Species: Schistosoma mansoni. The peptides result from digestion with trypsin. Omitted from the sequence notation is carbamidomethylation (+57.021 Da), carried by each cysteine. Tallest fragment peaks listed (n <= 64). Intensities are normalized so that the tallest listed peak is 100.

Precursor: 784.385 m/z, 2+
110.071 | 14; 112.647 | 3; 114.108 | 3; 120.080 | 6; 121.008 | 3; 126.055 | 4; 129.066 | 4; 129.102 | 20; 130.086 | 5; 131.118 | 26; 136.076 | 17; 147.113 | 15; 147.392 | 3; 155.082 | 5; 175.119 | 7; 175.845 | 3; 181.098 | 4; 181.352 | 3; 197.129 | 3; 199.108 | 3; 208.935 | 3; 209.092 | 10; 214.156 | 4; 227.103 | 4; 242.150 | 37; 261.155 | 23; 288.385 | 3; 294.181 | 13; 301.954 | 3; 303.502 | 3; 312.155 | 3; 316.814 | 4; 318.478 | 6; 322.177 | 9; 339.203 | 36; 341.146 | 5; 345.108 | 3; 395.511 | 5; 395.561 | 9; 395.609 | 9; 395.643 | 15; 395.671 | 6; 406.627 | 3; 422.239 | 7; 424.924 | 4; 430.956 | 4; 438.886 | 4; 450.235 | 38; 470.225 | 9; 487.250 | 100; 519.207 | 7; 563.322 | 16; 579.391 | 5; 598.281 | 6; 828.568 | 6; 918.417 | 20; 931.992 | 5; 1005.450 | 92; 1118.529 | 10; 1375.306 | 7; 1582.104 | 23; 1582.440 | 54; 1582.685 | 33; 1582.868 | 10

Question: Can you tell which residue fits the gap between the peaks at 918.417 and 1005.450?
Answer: Here the gap is 87.033, a match for serine (S) with its residue mass of 87.032.

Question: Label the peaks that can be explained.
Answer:
129.10,y1-H2O
130.09,y1-NH3
147.11,y1
181.10,a2
199.11,internal-EP-CO
209.09,b2
214.16,internal-IQ-CO
227.10,internal-EP
242.15,internal-IQ
261.16,y2
294.18,a3
322.18,b3
339.20,internal-PIQ
341.15,internal-NEP
422.24,a4
450.24,b4
470.23,y4-NH3
487.25,y4
563.32,b5
598.28,y5-H2O
918.42,y8
1005.45,y9
1118.53,y10

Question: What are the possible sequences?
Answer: (-17.03)-QPIQISSTNEPENK
Confidence: high, 99%

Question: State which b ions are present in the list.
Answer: b2, b3, b4 and b5.